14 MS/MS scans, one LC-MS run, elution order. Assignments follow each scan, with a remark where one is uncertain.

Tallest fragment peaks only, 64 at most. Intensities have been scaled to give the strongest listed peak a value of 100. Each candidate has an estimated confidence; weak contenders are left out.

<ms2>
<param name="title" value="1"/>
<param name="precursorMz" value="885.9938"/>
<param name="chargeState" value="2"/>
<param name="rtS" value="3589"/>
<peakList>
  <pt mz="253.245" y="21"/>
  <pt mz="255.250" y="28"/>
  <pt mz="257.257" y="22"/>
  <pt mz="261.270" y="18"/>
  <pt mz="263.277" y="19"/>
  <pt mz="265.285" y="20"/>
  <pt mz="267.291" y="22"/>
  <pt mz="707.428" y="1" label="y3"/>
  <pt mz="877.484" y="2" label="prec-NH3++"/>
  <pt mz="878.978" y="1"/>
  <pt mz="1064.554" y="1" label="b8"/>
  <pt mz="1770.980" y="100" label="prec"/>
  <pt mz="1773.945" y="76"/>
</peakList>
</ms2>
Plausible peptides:
  [TMTpro]-SLASAQSDQQK[TMTpro], 0.60

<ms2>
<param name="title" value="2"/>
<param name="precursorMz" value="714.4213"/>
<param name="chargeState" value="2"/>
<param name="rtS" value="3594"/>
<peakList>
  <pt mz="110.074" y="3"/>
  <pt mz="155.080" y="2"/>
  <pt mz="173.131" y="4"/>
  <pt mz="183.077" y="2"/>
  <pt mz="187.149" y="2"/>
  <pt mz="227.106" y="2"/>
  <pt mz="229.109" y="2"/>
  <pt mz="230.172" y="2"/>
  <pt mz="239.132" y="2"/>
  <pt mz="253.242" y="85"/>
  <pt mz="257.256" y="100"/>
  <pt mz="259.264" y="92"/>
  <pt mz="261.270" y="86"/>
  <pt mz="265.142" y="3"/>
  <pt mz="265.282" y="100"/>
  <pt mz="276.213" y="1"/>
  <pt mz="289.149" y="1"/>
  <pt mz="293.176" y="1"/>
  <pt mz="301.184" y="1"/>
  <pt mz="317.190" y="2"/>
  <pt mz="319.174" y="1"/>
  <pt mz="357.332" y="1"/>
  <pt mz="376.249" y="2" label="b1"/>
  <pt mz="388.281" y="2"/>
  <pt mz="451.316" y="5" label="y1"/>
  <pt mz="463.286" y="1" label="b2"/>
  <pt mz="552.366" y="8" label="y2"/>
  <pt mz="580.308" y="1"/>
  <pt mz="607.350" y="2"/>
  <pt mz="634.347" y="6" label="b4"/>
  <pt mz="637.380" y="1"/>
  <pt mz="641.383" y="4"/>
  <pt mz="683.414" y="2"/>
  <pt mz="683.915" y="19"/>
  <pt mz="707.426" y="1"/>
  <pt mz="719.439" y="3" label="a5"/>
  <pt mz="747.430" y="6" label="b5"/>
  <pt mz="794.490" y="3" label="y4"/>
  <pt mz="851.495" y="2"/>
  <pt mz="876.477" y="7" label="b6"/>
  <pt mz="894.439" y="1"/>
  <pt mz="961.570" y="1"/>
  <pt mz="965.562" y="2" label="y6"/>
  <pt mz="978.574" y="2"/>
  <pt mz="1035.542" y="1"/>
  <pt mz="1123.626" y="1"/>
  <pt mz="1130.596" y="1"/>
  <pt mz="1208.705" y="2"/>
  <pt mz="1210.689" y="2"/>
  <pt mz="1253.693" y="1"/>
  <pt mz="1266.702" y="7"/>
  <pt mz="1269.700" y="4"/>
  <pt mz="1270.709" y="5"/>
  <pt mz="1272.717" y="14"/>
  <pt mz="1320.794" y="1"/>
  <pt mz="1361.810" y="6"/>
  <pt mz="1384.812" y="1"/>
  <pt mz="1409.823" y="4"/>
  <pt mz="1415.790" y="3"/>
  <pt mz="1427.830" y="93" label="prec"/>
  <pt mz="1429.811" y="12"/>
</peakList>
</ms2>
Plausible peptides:
  [TMTpro]-ASGNLETK[TMTpro], 0.85

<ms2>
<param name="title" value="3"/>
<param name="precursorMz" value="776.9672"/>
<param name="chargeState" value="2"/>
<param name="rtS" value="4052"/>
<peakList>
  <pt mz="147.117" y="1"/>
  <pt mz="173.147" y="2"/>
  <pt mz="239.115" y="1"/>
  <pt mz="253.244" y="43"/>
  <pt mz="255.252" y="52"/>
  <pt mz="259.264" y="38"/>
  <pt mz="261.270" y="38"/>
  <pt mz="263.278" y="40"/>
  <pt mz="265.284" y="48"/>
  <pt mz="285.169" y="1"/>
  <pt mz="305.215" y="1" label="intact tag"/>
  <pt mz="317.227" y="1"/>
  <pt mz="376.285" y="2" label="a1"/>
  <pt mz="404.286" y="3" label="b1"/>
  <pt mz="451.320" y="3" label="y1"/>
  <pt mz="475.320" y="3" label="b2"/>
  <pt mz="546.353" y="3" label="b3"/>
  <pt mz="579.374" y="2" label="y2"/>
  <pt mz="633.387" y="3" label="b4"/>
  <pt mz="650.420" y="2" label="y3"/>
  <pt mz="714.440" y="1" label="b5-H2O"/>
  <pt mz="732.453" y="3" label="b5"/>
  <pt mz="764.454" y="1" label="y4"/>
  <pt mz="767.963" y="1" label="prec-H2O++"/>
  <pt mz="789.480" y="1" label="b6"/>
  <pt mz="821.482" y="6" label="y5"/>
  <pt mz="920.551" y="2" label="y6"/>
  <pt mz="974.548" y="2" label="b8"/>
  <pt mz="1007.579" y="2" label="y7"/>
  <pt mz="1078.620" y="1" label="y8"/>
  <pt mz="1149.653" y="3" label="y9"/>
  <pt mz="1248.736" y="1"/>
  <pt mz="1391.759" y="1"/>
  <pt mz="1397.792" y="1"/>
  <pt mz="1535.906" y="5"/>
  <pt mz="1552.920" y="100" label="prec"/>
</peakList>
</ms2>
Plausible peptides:
  [TMTpro]-VAASVGNAQK[TMTpro], 0.90

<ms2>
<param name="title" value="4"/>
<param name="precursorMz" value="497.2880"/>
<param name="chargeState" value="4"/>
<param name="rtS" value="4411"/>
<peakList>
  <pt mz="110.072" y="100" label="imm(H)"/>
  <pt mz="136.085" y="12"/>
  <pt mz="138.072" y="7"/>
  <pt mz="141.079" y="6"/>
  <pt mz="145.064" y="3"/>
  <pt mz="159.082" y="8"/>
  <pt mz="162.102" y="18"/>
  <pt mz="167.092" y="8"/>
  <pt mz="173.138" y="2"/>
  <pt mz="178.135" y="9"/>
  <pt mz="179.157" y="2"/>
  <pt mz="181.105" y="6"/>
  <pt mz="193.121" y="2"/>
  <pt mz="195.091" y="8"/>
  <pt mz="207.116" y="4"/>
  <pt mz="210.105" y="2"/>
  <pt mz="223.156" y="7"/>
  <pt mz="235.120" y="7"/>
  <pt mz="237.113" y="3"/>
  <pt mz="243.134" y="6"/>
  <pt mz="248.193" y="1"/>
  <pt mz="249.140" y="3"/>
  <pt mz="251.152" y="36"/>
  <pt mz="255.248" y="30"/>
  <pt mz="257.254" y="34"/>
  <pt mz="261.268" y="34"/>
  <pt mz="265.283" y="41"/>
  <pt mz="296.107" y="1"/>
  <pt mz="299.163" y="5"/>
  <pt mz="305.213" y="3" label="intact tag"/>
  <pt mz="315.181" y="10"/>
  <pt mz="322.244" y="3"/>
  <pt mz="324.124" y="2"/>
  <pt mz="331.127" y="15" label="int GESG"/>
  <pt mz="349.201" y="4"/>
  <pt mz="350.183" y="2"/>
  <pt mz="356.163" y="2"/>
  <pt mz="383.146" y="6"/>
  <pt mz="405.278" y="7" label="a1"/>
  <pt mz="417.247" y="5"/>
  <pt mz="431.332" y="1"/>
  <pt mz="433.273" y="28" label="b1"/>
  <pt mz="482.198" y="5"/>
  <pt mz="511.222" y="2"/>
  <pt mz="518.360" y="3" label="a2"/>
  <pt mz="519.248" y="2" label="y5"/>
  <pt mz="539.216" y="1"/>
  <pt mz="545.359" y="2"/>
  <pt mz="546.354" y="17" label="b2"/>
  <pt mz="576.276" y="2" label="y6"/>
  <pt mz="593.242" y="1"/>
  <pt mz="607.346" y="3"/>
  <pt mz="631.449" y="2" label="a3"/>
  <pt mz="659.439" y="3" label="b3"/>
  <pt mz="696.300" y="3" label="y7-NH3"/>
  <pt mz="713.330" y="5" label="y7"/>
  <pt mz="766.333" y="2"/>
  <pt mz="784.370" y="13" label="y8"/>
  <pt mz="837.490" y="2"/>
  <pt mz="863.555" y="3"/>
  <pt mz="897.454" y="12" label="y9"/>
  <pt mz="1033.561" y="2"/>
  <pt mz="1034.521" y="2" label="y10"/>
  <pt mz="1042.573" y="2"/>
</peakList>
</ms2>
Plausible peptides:
  [TMTpro]-QLIVPPHLAHGESGAR, 0.99

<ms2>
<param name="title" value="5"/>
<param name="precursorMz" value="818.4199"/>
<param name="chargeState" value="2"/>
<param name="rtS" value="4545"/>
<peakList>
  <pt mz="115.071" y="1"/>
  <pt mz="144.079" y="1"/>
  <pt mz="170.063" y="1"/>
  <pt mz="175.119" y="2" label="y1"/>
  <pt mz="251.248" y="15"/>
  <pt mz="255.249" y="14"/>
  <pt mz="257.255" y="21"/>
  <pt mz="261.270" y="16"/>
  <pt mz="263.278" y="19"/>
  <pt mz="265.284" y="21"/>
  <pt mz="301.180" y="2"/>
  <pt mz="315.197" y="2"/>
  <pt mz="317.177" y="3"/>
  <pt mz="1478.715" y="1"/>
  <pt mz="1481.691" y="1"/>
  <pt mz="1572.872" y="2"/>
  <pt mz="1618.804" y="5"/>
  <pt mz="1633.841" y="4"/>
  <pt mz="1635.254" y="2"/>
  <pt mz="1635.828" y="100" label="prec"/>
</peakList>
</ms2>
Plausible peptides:
  [TMTpro]-QQQGGMINWNR, 0.60

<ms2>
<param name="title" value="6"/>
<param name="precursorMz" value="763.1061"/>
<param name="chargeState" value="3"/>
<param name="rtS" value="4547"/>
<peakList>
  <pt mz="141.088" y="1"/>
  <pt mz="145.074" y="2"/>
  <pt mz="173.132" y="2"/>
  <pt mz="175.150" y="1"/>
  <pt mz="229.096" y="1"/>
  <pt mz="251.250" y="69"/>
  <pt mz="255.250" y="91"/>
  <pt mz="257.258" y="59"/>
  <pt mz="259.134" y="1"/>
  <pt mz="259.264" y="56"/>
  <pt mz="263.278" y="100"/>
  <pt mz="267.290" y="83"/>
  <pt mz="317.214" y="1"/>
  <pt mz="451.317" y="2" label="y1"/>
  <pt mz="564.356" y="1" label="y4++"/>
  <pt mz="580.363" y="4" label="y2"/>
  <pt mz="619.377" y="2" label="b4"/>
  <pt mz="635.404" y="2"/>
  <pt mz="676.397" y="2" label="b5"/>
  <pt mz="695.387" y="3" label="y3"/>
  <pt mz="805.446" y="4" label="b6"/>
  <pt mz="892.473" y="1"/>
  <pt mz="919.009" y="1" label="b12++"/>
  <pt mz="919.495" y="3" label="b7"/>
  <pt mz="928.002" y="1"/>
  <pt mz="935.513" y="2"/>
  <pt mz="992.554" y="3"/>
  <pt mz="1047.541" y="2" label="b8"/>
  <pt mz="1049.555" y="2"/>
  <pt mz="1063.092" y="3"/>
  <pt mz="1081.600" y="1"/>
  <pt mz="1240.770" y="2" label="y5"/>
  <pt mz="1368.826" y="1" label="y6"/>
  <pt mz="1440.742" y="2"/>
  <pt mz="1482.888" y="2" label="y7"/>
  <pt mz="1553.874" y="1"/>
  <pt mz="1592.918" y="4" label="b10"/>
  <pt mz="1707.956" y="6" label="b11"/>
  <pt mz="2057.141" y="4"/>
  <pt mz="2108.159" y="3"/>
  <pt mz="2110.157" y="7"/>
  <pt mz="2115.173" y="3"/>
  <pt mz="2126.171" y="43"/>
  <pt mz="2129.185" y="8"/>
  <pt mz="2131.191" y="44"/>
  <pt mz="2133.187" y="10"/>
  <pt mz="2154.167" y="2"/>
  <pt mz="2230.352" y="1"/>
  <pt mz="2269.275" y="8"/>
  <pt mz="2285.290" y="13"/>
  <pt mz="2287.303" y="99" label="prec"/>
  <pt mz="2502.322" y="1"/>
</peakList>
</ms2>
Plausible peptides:
  [TMTpro]-GGSLGENQIK[TMTpro]DEK[TMTpro], 0.90

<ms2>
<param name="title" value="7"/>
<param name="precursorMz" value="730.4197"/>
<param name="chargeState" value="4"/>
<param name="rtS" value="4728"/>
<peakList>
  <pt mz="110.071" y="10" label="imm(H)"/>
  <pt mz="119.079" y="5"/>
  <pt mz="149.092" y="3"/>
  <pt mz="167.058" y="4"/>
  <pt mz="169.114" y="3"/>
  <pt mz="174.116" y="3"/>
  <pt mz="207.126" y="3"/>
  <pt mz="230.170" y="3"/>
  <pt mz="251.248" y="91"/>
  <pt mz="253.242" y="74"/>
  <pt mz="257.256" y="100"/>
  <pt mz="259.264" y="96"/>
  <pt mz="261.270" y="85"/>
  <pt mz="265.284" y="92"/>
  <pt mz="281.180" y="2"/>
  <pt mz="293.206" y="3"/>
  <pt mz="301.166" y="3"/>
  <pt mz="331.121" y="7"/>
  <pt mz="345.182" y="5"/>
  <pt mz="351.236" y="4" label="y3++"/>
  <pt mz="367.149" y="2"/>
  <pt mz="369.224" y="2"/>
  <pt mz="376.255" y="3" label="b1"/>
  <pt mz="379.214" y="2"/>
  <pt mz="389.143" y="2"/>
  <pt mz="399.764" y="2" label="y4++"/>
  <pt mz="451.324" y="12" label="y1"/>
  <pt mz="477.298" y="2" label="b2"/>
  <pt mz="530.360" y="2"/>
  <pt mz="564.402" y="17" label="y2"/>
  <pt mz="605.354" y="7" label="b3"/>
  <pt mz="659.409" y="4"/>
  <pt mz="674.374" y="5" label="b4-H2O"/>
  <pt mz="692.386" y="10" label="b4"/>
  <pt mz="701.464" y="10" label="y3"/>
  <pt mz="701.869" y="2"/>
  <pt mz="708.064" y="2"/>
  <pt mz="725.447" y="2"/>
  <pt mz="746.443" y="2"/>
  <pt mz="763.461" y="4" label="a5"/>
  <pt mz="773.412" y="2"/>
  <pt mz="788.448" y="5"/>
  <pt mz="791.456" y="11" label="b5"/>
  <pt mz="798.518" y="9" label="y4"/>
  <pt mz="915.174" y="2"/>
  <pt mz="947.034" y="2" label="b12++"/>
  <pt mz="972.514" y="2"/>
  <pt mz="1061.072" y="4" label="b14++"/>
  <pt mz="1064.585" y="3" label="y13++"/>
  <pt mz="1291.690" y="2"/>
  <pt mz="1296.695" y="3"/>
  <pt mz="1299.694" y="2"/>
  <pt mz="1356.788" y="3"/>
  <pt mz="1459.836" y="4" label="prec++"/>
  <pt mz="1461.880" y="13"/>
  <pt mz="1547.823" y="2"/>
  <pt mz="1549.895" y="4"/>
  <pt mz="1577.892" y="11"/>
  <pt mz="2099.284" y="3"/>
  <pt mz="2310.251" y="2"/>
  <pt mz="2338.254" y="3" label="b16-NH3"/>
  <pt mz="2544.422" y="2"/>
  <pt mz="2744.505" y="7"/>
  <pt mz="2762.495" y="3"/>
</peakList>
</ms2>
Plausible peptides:
  [TMTpro]-ATQSVPK[TMTpro]EEISNNNPHLK[TMTpro], 0.90

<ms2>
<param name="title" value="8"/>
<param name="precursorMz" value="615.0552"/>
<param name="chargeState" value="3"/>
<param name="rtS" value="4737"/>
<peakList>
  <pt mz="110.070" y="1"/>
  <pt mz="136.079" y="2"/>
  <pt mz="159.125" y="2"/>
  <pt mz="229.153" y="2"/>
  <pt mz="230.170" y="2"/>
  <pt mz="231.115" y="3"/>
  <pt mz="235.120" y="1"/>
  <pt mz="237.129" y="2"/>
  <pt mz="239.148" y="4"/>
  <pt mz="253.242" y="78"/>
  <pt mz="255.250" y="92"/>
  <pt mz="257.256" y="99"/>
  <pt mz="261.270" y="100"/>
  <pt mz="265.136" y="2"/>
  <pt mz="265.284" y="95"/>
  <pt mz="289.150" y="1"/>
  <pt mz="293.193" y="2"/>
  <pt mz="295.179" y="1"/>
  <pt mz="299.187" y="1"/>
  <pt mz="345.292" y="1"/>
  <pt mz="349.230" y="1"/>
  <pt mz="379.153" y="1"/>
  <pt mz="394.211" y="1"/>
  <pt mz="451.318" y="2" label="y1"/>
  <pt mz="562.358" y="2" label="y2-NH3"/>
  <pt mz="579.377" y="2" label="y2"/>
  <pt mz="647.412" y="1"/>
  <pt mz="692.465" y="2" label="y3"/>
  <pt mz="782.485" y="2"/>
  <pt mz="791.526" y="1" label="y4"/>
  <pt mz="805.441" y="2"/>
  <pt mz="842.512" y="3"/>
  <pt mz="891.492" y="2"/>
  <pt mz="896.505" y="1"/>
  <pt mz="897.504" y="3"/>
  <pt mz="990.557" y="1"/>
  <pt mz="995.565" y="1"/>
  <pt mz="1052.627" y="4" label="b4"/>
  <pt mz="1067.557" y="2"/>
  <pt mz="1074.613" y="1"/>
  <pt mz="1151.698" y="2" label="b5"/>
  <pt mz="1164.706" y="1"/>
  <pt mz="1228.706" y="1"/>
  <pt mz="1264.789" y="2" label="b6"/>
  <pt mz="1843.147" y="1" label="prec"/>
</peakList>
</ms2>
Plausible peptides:
  [TMTpro]-AK[TMTpro]EDVLQK[TMTpro], 0.90

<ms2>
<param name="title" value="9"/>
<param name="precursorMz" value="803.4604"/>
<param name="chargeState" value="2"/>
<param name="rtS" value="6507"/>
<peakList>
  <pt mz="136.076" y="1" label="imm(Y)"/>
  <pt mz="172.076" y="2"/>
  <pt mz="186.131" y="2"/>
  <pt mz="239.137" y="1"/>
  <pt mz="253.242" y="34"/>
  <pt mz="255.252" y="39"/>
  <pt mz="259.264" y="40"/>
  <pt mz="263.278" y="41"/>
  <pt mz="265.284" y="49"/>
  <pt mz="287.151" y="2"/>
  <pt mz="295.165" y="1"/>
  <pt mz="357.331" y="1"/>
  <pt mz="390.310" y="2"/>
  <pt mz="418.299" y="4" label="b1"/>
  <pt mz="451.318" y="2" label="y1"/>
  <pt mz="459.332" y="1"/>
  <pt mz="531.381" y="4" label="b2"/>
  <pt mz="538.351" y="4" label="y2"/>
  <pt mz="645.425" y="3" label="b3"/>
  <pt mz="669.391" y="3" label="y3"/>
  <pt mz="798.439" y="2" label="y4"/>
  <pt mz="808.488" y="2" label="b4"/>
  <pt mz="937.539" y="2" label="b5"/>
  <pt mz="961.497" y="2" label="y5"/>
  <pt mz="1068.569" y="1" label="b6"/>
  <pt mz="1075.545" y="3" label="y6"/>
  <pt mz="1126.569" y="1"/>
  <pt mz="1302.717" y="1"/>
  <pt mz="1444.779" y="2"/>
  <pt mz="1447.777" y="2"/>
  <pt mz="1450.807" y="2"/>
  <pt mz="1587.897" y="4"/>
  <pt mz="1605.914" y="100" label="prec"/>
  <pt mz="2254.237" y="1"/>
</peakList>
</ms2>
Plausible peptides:
  [TMTpro]-LINYEMSK[TMTpro], 0.90

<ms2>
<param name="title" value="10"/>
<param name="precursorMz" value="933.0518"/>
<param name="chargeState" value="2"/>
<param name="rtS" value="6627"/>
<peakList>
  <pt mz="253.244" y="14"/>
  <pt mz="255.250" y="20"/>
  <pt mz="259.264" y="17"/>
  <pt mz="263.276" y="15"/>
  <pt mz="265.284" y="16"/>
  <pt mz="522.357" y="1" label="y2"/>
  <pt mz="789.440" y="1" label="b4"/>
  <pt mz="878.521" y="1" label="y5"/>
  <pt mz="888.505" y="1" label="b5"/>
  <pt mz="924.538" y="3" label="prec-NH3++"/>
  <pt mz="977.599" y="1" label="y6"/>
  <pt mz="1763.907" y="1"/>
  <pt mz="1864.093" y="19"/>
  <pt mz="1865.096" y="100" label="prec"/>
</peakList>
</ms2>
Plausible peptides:
  [TMTpro]-LQNEVVDLQAK[TMTpro], 0.90

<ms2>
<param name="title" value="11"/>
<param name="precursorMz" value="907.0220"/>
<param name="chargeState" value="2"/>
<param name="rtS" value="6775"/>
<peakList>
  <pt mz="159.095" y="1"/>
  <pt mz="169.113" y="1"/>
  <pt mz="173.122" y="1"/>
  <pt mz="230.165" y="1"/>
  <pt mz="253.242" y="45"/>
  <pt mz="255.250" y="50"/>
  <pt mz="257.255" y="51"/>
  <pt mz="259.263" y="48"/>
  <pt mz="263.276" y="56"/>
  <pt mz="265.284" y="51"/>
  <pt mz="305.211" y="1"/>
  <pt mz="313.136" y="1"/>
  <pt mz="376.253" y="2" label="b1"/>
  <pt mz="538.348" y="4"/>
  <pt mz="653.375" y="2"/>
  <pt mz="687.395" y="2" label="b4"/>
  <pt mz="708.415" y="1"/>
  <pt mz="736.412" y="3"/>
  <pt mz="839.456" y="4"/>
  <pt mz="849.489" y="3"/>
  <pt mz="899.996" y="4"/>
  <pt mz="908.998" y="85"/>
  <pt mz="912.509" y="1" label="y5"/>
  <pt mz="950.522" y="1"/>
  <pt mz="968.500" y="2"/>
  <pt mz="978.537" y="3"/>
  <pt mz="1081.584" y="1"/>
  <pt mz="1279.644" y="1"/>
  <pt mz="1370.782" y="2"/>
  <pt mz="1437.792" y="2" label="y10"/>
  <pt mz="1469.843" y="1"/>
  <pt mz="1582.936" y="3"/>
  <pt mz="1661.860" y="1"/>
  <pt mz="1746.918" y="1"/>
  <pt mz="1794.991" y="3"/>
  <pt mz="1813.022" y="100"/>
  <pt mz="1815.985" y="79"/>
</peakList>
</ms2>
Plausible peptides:
  [TMTpro]-APVDITGQFEK[TMTpro], 0.90

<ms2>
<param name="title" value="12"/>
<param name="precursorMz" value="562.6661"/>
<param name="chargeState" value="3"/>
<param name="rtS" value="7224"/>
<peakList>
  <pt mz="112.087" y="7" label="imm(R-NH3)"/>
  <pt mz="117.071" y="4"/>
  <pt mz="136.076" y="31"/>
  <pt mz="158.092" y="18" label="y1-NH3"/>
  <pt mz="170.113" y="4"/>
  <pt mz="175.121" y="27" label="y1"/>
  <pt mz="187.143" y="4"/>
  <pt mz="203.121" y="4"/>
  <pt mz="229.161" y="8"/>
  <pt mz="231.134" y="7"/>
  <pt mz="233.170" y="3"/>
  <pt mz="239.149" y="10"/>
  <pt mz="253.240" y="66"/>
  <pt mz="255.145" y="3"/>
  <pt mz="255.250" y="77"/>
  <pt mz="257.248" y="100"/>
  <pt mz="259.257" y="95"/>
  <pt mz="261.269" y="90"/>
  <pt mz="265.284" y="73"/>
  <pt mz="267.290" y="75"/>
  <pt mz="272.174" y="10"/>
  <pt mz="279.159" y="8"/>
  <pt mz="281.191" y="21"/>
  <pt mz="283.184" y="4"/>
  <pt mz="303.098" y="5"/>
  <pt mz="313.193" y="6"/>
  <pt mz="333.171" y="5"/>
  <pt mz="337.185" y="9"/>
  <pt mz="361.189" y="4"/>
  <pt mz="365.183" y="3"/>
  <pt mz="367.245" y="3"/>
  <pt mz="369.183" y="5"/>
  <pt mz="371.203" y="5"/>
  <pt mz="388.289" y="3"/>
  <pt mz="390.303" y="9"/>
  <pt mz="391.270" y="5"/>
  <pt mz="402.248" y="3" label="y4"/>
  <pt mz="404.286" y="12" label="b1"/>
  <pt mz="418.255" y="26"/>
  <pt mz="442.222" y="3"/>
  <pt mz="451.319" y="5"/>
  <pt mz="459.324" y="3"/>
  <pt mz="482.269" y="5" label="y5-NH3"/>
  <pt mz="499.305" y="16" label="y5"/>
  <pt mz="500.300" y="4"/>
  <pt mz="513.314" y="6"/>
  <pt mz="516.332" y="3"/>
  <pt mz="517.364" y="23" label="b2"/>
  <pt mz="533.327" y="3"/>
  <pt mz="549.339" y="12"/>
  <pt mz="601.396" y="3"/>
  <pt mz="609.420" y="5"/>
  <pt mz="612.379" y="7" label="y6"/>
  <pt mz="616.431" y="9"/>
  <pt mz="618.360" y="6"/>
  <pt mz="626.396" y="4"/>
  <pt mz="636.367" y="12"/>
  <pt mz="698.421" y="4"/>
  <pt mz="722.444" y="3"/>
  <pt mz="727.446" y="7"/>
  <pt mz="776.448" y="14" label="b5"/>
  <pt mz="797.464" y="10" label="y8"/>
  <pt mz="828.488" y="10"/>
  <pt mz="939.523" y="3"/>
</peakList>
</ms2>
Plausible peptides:
  [TMTpro]-VLSGDLGQLPAGVR, 0.90

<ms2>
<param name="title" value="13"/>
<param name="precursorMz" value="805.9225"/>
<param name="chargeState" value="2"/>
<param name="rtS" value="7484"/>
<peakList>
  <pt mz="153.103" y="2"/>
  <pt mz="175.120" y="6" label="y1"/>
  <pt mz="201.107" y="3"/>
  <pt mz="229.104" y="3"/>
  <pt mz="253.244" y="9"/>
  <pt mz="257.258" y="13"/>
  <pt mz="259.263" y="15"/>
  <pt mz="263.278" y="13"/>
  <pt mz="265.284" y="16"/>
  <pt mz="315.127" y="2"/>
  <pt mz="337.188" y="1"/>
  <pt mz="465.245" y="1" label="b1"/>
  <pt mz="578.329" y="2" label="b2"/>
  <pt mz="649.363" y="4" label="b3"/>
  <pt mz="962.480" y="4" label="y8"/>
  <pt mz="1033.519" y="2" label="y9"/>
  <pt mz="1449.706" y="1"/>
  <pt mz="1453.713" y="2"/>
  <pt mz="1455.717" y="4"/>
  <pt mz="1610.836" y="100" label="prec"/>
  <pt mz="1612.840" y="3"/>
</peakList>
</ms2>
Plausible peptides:
  [TMTpro]-C[Carbamidomethyl]LAPMMSEVIR, 0.90

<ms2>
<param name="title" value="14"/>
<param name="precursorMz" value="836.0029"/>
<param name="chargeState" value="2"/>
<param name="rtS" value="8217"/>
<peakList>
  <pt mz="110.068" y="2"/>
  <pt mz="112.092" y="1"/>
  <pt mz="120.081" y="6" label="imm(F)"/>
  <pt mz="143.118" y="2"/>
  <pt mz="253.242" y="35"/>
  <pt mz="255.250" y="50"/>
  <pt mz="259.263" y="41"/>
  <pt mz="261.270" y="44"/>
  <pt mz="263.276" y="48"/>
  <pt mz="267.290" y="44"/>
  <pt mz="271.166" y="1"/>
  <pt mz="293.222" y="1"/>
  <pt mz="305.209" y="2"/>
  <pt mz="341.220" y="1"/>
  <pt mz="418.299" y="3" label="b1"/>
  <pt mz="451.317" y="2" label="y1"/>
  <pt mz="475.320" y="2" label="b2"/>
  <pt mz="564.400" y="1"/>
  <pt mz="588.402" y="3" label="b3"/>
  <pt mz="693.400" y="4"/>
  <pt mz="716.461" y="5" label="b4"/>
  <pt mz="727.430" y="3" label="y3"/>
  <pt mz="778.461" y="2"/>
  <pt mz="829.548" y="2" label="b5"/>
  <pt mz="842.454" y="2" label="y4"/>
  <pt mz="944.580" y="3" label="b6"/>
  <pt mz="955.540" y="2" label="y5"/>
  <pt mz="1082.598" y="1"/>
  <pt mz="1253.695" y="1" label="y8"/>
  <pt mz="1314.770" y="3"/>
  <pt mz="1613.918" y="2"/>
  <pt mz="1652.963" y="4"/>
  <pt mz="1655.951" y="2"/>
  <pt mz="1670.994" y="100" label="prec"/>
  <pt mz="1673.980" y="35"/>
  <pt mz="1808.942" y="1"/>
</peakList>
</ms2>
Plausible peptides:
  [TMTpro]-LGIQLDFEK[TMTpro], 0.90

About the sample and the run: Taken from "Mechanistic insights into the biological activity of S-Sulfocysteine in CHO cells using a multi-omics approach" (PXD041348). organism=Cricetulus griseus. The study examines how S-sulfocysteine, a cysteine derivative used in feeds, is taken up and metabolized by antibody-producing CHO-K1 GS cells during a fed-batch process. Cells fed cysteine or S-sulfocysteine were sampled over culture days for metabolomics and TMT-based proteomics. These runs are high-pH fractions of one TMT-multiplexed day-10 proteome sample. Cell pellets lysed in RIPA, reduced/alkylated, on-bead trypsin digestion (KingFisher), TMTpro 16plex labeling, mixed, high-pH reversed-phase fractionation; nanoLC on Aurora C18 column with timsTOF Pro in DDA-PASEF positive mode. The proteins were cleaved with trypsin. Instrument of acquisition: timsTOF Pro.